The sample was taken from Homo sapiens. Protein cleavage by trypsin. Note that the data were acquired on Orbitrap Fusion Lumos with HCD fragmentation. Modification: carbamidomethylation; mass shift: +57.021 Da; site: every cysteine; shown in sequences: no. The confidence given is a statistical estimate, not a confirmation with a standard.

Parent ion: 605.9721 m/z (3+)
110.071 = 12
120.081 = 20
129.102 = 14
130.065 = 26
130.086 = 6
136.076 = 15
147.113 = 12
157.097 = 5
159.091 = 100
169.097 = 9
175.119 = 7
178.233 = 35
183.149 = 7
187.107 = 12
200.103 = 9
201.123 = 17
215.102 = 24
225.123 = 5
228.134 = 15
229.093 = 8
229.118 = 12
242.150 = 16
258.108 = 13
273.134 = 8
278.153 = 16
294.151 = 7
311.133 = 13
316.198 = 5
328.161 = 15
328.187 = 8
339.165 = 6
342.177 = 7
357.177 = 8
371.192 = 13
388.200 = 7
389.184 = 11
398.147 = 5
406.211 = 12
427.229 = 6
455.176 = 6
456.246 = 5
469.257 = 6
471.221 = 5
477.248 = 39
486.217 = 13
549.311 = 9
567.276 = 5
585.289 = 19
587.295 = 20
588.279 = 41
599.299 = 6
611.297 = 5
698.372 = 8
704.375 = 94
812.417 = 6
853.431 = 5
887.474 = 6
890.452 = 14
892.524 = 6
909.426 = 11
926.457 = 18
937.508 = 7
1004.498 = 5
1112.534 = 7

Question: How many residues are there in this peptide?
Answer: Its length is 15 residues.

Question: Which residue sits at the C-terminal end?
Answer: Lysine, K.

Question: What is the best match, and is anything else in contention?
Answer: VDLQEINNWVQAQMK
Match confidence: 99%

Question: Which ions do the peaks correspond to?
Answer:
129.102	y1-H2O
130.086	y1-NH3
147.113	y1
159.091	imm. W
187.107	a2
200.103	int(QA)
201.123	int(DL-CO)
215.102	b2
228.134	int(IN)
229.093	int(NN)
229.118	int(DL)
242.150	int(LQ)
258.108	int(QE)
278.153	y2
328.161	int(QAQ)
328.187	b3
342.177	int(INN)
357.177	int(DLQ)
371.192	int(LQE)
388.200	y3-H2O
389.184	y3-NH3
406.211	y3
427.229	int(VQAQ)
456.246	b4
471.221	int(EINN)
477.248	y4
486.217	int(DLQE)
567.276	b5-H2O
585.289	b5
588.279	y5-NH3
698.372	b6
704.375	y6
812.417	b7
890.452	y7
909.426	b8-NH3
926.457	b8
1004.498	y8
1112.534	b9

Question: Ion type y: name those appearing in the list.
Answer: y1, y2, y3, y4, y6, y7 and y8.